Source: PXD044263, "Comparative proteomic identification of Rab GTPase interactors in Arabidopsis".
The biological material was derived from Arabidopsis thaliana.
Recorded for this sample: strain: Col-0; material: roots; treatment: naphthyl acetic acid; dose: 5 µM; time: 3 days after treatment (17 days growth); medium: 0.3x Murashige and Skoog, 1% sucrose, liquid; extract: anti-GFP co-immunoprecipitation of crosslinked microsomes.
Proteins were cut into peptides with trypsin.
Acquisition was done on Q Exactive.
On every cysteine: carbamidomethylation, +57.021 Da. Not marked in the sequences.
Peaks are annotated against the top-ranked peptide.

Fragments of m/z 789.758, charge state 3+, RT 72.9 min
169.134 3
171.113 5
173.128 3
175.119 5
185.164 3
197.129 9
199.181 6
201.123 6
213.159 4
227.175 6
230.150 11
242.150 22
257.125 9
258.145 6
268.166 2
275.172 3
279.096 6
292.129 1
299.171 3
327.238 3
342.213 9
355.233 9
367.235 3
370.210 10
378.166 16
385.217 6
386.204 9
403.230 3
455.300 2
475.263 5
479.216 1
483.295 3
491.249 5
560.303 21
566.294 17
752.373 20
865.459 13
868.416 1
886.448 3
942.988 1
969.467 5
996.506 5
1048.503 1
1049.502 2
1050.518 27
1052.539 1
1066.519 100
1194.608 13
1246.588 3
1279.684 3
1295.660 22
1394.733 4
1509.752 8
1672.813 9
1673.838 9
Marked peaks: -
Candidate sequences: unassigned